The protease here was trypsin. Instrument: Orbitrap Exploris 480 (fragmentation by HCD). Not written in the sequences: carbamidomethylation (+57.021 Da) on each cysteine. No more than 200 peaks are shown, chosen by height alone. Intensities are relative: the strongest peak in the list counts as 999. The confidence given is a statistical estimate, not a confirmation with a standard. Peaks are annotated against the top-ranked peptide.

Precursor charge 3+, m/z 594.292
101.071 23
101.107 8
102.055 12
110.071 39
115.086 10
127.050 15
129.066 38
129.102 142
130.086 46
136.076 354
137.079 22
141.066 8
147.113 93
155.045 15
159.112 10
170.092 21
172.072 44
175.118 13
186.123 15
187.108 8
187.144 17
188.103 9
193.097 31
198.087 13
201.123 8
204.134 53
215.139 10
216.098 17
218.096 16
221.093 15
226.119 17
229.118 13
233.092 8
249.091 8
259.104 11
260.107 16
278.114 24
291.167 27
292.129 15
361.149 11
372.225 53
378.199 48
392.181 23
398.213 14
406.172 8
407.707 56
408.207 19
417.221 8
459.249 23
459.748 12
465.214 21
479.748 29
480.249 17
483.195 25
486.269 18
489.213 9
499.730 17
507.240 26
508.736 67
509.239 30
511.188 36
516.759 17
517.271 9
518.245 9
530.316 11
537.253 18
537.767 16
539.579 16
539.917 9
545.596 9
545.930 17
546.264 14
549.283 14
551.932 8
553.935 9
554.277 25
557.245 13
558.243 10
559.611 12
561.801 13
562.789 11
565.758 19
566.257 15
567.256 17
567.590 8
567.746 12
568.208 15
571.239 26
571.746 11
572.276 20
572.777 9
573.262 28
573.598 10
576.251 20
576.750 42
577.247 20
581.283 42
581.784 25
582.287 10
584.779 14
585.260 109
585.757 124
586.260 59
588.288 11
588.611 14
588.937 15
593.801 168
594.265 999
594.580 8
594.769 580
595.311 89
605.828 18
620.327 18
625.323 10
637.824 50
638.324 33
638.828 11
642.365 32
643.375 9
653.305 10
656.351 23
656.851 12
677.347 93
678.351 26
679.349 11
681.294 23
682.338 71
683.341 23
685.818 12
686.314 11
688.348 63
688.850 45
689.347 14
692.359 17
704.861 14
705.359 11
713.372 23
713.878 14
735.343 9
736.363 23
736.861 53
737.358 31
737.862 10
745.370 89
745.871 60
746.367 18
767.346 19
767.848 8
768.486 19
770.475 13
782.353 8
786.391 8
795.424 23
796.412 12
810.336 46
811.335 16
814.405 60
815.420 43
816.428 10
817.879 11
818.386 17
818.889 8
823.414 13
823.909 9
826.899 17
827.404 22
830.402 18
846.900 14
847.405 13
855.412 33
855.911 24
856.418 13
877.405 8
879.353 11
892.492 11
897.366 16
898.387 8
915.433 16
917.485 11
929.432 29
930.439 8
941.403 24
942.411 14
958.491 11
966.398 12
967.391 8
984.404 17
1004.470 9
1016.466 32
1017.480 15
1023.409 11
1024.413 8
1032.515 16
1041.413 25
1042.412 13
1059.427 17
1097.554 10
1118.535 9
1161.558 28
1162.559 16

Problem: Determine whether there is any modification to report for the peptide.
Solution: Yes (oxidation on M9).

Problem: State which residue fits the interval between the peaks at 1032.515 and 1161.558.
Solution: Gap 129.043: glutamate (E), residue mass 129.043.

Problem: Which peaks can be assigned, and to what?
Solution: 147.113 y1, 372.225 y3, 486.269 y4, 917.485 y8, 459.249 y8++, 1032.515 y9, 516.759 y9++, 1161.558 y10, 581.283 y10++, 637.824 y11++, 688.348 y12++, 745.370 y13++, 826.899 y14++, 855.412 y15++, 129.066 b2, 292.129 b3, 406.172 b4, 817.879 b15++, 129.102 y1-H2O, 130.086 y1-NH3, 1097.554 y10-CH4SO, 549.283 y10-CH4SO++, 572.276 y10-H2O++, 605.828 y11-CH4SO++, 656.351 y12-CH4SO++, 713.372 y13-CH4SO++, 736.363 y13-H2O++, 736.861 y13-NH3++, 818.386 y14-NH3++, 823.414 y15-CH4SO++, 846.900 y15-NH3++, 489.213 b5-H2O, 101.071 a2, 588.288 precursor-H2O+++, 588.611 precursor-NH3+++, 101.107 imm. K, 102.055 imm. E, 136.076 imm. Y, 137.079 imm. Y M+1, 459.748 y8++ M+1, 572.777 y10-H2O++ M+1, 581.784 y10++ M+1, 582.287 y10++ M+2, 638.324 y11++ M+1, 638.828 y11++ M+2, 656.851 y12-CH4SO++ M+1, 688.850 y12++ M+1, 689.347 y12++ M+2, 713.878 y13-CH4SO++ M+1, 737.358 y13-NH3++ M+1, 737.862 y13-NH3++ M+2, 745.871 y13++ M+1, 746.367 y13++ M+2, 818.889 y14-NH3++ M+1, 823.909 y15-CH4SO++ M+1, 827.404 y14++ M+1, 847.405 y15-NH3++ M+1, 855.911 y15++ M+1, 856.418 y15++ M+2, 1162.559 y10 M+1

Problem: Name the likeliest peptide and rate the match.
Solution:
- AGYNTIEDM(ox)KGVNPQK (99%)
Likely also present: LDYLGAHQNR [z=2] - 175.118 y1, 229.118 b2, 392.181 b3, 417.221 y3, 554.277 y4, 682.338 y6, 795.424 y7, 958.491 y8